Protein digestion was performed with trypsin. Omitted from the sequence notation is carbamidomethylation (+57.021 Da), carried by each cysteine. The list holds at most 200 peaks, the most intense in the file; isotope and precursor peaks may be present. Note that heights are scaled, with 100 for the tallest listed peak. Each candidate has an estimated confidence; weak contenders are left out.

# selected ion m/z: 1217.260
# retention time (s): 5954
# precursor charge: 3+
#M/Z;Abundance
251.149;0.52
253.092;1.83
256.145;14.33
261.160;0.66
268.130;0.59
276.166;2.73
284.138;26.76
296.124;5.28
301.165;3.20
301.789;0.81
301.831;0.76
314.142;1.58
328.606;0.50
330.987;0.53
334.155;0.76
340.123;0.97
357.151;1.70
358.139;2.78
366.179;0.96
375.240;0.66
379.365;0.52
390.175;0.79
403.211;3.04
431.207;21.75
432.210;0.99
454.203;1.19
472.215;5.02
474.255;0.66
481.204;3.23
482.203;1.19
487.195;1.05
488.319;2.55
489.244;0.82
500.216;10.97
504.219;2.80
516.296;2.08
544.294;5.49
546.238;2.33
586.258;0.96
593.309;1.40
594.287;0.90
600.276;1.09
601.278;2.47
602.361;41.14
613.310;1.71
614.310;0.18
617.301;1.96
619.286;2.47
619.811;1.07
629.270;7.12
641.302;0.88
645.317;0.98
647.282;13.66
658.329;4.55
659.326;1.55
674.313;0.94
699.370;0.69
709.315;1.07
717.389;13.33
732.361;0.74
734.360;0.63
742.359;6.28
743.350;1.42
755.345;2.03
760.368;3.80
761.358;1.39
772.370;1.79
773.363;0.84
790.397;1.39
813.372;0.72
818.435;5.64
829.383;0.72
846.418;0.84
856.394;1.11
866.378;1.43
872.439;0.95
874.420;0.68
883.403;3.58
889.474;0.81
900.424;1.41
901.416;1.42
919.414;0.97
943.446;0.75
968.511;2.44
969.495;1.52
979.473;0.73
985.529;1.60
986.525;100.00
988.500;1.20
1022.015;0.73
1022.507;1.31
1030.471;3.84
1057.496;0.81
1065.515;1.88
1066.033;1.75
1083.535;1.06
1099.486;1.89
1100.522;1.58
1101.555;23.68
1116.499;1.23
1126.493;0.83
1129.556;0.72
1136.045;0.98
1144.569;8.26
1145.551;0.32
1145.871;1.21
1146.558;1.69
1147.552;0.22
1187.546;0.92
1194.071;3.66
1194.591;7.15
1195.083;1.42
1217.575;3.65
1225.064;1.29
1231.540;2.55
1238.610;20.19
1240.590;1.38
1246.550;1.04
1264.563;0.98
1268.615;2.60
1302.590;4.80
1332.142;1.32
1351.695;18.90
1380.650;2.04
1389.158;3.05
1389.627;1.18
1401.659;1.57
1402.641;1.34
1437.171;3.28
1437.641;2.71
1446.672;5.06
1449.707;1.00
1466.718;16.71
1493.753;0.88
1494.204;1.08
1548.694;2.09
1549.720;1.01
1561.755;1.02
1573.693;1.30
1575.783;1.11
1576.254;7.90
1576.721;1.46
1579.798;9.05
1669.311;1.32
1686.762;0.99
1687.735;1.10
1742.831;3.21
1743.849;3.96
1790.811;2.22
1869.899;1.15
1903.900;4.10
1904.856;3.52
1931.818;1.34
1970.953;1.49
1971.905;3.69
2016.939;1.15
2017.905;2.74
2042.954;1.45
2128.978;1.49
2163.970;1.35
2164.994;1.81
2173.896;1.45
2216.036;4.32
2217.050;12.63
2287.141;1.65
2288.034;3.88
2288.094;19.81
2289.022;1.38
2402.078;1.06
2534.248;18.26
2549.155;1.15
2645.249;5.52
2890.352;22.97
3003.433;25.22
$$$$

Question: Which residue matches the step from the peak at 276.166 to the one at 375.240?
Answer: The two peaks differ by 99.074; this matches valine (V), residue mass 99.068.

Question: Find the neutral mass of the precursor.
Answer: In daltons, 3648.758, from (m/z − 1.00728) × 3.

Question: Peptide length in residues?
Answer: The peptide has 32 residues.

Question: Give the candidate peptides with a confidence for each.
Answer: DTPWFINNQFVASSATQYIDLHDPATN(deam)NLVTR
Confidence: 90%
Runners-up: DTPWFINNQFVASSATQYIDLHDPATNN(deam)LVTR - 5%
The doubt is over which residue is modified.

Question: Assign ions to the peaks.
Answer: internal LH at 251.149, internal HD at 253.092, internal PW-CO at 256.145, internal FI at 261.160, y2 at 276.166, internal PW at 284.138, b3-H2O at 296.124, internal WF at 334.155, internal NNQ at 357.151, internal DLH at 366.179, y3 at 375.240, internal NQF at 390.175, internal PWF at 431.207, internal PWF 13C at 432.210, a4 at 472.215, internal DLHD at 481.204, internal DLHD 13C at 482.203, y4 at 488.319, internal FINN at 489.244, b4 at 500.216, internal NNQF at 504.219, internal PWFI at 544.294, y5 at 602.361, a5 at 619.286, y11^2+ at 619.811, b5-H2O at 629.270, b5 at 647.282, internal PWFIN at 658.329, y6-H2O at 699.370, y6 at 717.389, b6-H2O at 742.359, b6 at 760.368, y14^2+ at 790.397, y7 at 818.435, a7 at 846.418, b7-H2O at 856.394, y8-NH3 at 872.439, b7 at 874.420, y8 at 889.474, y9-H2O at 968.511, y9-NH3 at 969.495, y9 at 986.525, y18^2+ at 1022.015, y19^2+ at 1065.515, y10-H2O at 1083.535, b9-NH3 at 1099.486, y20-NH3^2+ at 1100.522, y10 at 1101.555, b9 at 1116.499, y21-NH3^2+ at 1136.045, y21^2+ at 1144.569, y11 at 1238.610, b10-NH3 at 1246.550, y12 at 1351.695, y26-NH3^2+ at 1437.171, y13-NH3 at 1449.707, y13 at 1466.718, y28^2+ at 1575.783, y14 at 1579.798, y20 at 2217.050, y21 at 2288.094, y23 at 2534.248, y24-NH3 at 2645.249, y26 at 2890.352, y27 at 3003.433

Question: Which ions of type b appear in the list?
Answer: b4, b5, b6, b7 and b9.

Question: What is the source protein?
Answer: methylmalonate-semialdehyde dehydrogenase (CoA acylating) (SMACR_04851, A0A8S8ZY10), residues 90 to 121.

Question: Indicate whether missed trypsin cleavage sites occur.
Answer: No.